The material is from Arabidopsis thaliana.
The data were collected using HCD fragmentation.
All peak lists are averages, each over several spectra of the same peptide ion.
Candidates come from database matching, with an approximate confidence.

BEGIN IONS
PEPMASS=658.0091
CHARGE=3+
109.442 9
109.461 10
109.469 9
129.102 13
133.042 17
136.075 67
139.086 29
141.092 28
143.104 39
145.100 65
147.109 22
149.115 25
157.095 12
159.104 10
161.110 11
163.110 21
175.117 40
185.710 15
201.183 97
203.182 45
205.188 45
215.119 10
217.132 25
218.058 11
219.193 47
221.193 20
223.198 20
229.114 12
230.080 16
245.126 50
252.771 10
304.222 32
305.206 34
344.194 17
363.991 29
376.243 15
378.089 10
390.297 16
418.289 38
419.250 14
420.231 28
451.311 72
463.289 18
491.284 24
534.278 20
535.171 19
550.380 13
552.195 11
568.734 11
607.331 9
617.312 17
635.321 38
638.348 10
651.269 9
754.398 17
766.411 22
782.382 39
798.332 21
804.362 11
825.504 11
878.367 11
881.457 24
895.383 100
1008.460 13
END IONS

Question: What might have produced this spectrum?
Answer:
1. [iTRAQ8plex]-DNTFVYM[Oxidation]C[Carbamidomethyl]GLK[iTRAQ8plex] (secure, 99%)

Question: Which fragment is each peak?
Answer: 133.042 is Imm-C(cam), 136.075 is Imm-Y, 305.206 is whole tag, 420.231 is b1, 451.311 is y1, 534.278 is b2, 607.331 is a3, 617.312 is b3-H2O, 635.321 is b3, 754.398 is a4, 782.382 is b4, 881.457 is b5

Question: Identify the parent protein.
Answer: Ferredoxin--NADP reductase, leaf isozyme 1, chloroplastic (LFNR1, Q9FKW6), residues 311 to 321 (other genes whose proteins hold it: 1).

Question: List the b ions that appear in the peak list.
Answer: b1, b2, b3, b4 and b5.

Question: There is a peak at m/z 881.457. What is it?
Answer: At m/z 881.457 the ion is b5, which denotes the first 5 residues (DNTFV), charge 1+.